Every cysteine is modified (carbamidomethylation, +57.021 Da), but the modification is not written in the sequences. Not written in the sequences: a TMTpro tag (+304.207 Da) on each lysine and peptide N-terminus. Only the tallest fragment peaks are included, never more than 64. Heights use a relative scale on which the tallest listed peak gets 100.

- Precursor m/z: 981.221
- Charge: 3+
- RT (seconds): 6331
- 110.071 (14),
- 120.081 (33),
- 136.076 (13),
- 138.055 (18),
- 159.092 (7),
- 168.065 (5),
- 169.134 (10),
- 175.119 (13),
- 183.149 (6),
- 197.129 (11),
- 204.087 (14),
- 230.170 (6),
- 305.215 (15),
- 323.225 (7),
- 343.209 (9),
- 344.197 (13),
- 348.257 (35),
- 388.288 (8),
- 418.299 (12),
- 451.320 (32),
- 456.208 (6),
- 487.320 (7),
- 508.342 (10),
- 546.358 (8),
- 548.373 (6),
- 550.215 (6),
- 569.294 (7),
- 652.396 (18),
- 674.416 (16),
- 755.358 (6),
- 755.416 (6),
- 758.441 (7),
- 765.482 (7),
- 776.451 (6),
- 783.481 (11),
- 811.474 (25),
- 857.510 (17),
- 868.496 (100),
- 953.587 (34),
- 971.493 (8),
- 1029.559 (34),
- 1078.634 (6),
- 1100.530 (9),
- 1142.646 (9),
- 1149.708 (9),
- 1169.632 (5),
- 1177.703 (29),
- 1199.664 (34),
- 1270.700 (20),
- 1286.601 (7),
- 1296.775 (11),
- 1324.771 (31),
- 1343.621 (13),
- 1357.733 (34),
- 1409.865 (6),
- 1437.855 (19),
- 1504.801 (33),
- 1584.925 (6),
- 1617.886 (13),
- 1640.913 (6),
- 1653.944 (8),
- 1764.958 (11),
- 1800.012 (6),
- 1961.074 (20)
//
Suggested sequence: LQQHGIPVFIFSAGIGDVLEEVIR, probability 0.99
PTMs: only the fixed ones
Explained intensity: 66%
Bond coverage: 18 of 23
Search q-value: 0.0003
Precursor neutral mass: 2940.641 Da
Residues the ladder does not order: G16-D17, L19-I23
Peak labels:
y1	175.119
y6	758.441
y7	857.510
y9	1029.559
y10	1142.646
y11	1199.664
y12	1270.700
y13	1357.733
y14	1504.801
y15	1617.886
y16	1764.958
y18	1961.074
b1	418.299
b2	546.358
b3	674.416
b4	811.474
b5	868.496
b7	1078.634
b8	1177.703
b9	1324.771
b10	1437.855
b11	1584.925
b14	1800.012
b12-H2O	1653.944
a4	783.481
a8	1149.708
a9	1296.775
a10	1409.865
int(PV-CO)	169.134
int(PV)	197.129
int(PVF)	344.197
immonium H	110.071
immonium F	120.081
cleaved tag	305.215

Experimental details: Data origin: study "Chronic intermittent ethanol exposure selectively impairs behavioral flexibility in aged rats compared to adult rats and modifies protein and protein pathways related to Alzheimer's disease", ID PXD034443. The sample was prepared from Rattus norvegicus. Conditions of this sample: material: hippocampus; time: aged (70 weeks old at start); tmt mix: ethanol gavage and water gavage rats; fraction: 15. The digesting enzyme was trypsin. Analysis was carried out on Q Exactive HF.